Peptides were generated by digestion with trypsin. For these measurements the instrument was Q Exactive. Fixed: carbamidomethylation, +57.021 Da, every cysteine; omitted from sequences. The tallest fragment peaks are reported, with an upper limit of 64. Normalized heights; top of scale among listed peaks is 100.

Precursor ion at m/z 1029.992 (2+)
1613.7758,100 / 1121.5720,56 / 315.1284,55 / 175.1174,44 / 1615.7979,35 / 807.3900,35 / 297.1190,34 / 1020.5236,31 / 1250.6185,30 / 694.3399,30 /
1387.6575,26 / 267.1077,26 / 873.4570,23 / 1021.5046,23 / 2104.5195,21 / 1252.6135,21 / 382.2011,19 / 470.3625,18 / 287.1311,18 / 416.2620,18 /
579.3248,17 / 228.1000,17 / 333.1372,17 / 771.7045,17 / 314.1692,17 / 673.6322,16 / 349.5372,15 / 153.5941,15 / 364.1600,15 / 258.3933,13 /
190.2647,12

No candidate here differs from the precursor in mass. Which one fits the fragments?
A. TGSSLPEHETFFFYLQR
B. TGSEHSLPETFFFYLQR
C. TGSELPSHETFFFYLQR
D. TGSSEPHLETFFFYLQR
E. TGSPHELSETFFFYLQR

A, TGSSLPEHETFFFYLQR.

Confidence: 0.99
Peak labels:
y1	175.1174
b3-H2O	228.1000
internal EH	267.1077
b4-H2O	315.1284
b4	333.1372
internal PEH	364.1600
y3	416.2620
y4	579.3248
y10++	694.3399
y12++	807.3900
y6	873.4570
y7	1020.5236
precursor-NH3++	1021.5046
y8	1121.5720
y9	1250.6185
y10	1387.6575
y12	1613.7758